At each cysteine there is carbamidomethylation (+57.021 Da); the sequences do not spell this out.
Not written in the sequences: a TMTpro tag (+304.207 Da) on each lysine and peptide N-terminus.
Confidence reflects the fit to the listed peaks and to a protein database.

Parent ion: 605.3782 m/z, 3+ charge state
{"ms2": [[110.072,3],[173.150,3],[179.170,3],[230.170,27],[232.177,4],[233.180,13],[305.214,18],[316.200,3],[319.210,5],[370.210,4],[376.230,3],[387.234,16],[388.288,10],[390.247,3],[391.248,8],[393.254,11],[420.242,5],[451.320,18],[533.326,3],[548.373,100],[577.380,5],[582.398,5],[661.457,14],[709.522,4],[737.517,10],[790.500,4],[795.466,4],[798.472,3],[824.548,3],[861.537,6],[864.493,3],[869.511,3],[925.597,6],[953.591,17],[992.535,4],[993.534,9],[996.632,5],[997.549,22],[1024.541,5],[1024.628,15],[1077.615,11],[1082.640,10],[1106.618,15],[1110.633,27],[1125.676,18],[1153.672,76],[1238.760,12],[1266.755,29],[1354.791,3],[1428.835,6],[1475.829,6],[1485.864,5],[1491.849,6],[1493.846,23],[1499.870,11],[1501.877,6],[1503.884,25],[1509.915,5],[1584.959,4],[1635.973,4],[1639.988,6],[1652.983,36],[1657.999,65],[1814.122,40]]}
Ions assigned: 305.214 cleaved tag; 451.320 y1; 548.373 y2; 661.457 y3; 709.522 a1; 737.517 b1; 790.500 y4; 824.548 b2; 861.537 y5; 925.597 a3; 953.591 b3; 996.632 a4; 1024.628 b4; 1077.615 y7; 1125.676 a5; 1153.672 b5; 1238.760 a6; 1266.755 b6; 1814.122 precursor
Proposed sequence: KSEAELPK
Conf.: 0.99
Elemental formula: C63[13C]21H143N13[15N]6O23
Calculated monoisotopic mass: 1813.1131 Da
Mass error: -0.2 ppm
Explained intensity: 47%
Cleavages seen: 7 of 7
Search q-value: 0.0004
Organism: Python bivittatus
Order taken from the database: none

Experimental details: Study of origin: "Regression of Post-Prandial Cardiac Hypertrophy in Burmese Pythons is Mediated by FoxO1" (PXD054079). The sample comes from Python bivittatus. Cleaved with trypsin. Mass spectrometer used: Q Exactive HF-X. Fragment m/z values are singly charged equivalents where a charge could be assigned, and as recorded otherwise.